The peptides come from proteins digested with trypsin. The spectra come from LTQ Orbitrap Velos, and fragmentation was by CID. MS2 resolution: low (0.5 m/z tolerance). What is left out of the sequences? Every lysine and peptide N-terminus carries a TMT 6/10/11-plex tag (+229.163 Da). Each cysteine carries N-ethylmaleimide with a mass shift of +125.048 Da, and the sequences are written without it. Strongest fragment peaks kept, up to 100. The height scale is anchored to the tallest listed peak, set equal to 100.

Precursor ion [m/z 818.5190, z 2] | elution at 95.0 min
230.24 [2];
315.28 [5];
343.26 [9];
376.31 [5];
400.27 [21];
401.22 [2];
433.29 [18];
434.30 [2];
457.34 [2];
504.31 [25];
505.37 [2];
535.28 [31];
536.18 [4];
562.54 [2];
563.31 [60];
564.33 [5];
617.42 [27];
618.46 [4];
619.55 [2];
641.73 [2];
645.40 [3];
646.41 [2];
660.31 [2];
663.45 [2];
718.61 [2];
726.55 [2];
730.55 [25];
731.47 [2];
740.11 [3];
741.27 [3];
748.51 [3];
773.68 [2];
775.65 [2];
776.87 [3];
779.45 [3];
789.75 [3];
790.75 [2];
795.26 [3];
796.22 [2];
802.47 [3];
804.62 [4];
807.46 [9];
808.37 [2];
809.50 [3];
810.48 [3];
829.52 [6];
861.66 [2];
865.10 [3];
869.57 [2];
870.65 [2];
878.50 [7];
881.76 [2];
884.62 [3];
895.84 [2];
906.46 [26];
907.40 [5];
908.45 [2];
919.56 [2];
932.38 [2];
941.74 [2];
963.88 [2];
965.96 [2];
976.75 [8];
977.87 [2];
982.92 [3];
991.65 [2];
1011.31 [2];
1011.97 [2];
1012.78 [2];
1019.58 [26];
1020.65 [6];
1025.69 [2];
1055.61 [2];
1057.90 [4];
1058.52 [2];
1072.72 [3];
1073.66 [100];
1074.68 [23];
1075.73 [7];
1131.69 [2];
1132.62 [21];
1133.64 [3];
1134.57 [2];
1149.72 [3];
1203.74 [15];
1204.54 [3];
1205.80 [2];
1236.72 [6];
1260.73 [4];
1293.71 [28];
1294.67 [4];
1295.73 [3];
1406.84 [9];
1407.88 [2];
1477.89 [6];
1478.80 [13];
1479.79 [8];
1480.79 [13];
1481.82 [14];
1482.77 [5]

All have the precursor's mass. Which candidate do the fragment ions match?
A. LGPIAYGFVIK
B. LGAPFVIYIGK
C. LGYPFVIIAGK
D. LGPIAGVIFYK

The answer is LGYPFVIIAGK, option C. Matching the b and y ions to the spectrum gives 7 for A, 10 for B, 20 for C and 7 for D.

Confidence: confident
Ion assignments: 376.31 y1; 433.29 y2; 504.31 y3; 617.42 y4; 730.55 y5; 829.52 y6; 976.75 y7; 1073.66 y8; 1236.72 y9; 1293.71 y10; 343.26 b1; 400.27 b2; 563.31 b3; 660.31 b4; 807.46 b5; 906.46 b6; 1019.58 b7; 1132.62 b8; 1203.74 b9; 1260.73 b10; 315.28 a1; 535.28 a3; 779.45 a5; 878.50 a6; 991.65 a7; 809.50 prec-H2O 2+; 401.22 b2 iso1; 434.30 y2 iso1; 505.37 y3 iso1; 564.33 b3 iso1; 618.46 y4 iso1; 731.47 y5 iso1; 808.37 b5 iso1; 907.40 b6 iso1; 977.87 y7 iso1; 1020.65 b7 iso1; 1074.68 y8 iso1; 1133.64 b8 iso1; 1204.54 b9 iso1; 1294.67 y10 iso1